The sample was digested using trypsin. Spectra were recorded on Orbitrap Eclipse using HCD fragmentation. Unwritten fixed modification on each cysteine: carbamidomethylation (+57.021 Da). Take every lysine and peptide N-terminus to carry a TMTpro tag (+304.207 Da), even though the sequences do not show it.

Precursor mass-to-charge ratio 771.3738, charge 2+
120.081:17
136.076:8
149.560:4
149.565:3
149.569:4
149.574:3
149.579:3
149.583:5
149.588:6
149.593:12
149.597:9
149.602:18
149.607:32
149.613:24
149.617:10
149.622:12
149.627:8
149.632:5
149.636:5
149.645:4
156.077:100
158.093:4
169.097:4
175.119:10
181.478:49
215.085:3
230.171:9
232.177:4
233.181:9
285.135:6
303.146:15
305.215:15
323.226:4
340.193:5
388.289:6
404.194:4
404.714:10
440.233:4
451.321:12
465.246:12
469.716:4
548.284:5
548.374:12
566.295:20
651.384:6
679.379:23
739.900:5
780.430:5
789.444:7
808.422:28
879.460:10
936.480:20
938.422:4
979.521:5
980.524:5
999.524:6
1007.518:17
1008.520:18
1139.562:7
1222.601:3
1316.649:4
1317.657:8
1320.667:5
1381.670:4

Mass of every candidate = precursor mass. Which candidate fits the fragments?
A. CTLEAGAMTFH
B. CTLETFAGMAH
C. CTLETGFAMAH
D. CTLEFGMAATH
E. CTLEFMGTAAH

A, i.e. CTLEAGAMTFH.

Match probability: 99%
Ions assigned:
156.08 y1
303.15 y2
404.19 y3
465.25 b1
566.30 b2
679.38 b3
808.42 b4
879.46 b5
936.48 b6
1007.52 b7
285.14 y2-H2O
548.28 b2-H2O
651.38 a3
780.43 a4
979.52 a7
120.08 immonium F
305.22 intact tag
980.52 a7 isotope
1008.52 b7 isotope